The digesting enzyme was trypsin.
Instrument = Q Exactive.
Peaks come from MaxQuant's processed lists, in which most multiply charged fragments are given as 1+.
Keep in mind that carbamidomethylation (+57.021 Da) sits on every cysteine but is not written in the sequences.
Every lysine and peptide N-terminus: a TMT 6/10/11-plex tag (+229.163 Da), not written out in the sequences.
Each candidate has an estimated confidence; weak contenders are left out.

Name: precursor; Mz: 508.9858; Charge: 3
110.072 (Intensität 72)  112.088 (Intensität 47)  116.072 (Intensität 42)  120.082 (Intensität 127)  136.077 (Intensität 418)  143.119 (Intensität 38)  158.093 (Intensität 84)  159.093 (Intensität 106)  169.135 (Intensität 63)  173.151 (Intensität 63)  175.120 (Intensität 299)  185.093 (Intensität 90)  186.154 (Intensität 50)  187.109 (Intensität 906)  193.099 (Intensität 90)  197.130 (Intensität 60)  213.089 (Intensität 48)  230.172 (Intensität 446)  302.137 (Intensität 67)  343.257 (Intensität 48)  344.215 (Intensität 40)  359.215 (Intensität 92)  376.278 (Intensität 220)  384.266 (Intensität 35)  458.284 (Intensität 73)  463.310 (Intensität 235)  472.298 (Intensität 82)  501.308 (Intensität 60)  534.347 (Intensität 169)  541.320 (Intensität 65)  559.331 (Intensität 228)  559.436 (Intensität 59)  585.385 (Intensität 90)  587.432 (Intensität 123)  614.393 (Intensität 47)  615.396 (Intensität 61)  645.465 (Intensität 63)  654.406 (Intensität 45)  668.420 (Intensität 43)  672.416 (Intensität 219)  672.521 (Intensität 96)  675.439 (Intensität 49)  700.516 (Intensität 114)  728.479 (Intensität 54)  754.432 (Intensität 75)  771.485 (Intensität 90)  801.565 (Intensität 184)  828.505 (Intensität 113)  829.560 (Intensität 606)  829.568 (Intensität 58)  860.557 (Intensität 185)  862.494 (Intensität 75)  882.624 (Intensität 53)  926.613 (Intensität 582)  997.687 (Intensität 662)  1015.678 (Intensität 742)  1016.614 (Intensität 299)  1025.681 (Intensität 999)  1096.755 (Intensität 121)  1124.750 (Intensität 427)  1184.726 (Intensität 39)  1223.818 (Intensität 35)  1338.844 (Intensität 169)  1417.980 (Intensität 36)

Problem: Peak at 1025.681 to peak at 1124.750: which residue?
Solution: The step is 99.069; valine (V) has residue mass 99.068 and matches it.

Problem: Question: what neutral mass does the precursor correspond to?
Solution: Multiplying (m/z − 1.00728) by 3 gives a neutral mass of 1523.936 Da.

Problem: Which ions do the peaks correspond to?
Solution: 187.109 y(2), 230.172 tag ion, 302.137 y(3), 559.436 a(1), 587.432 b(1), 672.521 a(2), 700.516 b(2), 801.565 a(3), 829.560 b(3), 926.613 b(4), 997.687 a(5), 1025.681 b(5), 1096.755 a(6), 1124.750 b(6), 1223.818 b(7), 1338.844 b(8)

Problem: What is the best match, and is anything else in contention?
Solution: KLEPVVVDPA (99%)

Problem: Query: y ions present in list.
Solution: y2 and y3.

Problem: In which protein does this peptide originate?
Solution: Putative branched-chain amino acid transport protein (ABC superfamily, peri_bind) (CNECB9_4980021, A0A1K0IN95), residues 72 to 81; it is shared, with other genes numbering 2.